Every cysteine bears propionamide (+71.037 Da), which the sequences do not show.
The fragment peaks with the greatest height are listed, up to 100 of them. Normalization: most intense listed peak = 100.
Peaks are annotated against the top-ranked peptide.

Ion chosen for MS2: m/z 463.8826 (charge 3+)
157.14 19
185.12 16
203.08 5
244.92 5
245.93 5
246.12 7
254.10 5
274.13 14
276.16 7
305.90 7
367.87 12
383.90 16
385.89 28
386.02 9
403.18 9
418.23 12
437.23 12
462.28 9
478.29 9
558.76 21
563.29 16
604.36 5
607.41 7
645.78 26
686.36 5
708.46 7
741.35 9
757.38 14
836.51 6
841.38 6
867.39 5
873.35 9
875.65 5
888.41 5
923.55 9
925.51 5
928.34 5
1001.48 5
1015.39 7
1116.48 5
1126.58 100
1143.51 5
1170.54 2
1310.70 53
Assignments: 276.16 y2, 418.23 y4, 757.38 y7, 888.41 y8, 1001.48 y9, 558.76 y10 2+, 645.78 y11 2+, 841.38 b7
Matches:
- VCDLMAHMAAKE | 99%
Chemical formula: C57H96N16O18S3 | Theoretical neutral mass: 1388.6251 Da | Mass error: +0.7 ppm | Share of listed intensity explained: 17% | Bond coverage: 8 of 11 | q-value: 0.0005 | Neutral mass: 1388.626 Da | Residues the ladder does not order: A6-H7, K11-E12

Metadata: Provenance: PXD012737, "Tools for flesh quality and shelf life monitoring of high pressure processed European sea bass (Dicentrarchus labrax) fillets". The sample was taken from Dicentrarchus labrax. Experimental condition: run type: pooled QC. Proteolytic enzyme: trypsin. The peptides were measured on TripleTOF 5600.